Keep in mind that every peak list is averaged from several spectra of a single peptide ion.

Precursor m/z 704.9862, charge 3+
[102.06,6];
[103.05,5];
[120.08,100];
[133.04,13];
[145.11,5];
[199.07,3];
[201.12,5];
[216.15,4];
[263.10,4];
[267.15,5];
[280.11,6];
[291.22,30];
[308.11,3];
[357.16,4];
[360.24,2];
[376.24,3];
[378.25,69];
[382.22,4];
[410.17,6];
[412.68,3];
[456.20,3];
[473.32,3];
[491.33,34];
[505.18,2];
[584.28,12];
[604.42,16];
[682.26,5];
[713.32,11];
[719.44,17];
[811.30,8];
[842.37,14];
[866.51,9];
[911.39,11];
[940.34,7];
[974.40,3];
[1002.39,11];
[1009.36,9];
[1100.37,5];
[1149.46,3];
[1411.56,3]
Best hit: (itraq4)-APS(ph)SDEEC(cam)FFDLLSK(itraq4), more likely than not, 75%; or (itraq4)-APSS(ph)DEEC(cam)FFDLLSK(itraq4), less likely, 25%
The site of the modification is ambiguous.
From protein: G-protein-signaling modulator 1 (Gpsm1, Q6IR34)
Position in protein: 488-502
Annotation, taking the likeliest candidate: 291.22 (y1); 378.25 (y2); 491.33 (y3); 604.42 (y4); 719.44 (y5); 866.51 (y6); 216.15 (b1); 682.26 (b5); 811.30 (b6); 940.34 (b7); 1100.37 (b8); 360.24 (y2-H2O); 473.32 (y3-H2O); 382.22 (b3-H3PO4); 584.28 (b5-H3PO4); 713.32 (b6-H3PO4); 842.37 (b7-H3PO4); 1002.39 (b8-H3PO4); 1149.46 (b9-H3PO4); 1411.56 (b11-H3PO4); 201.12 (int. LS); 263.10 (int. FD); 280.11 (int. C(cam)F-CO); 308.11 (int. C(cam)F); 410.17 (int. FFD); 102.06 (Imm-E); 120.08 (Imm-F); 133.04 (Imm-C(cam)); 145.11 (tag ion)

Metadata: The sample was taken from Mus musculus. Frag. method: HCD.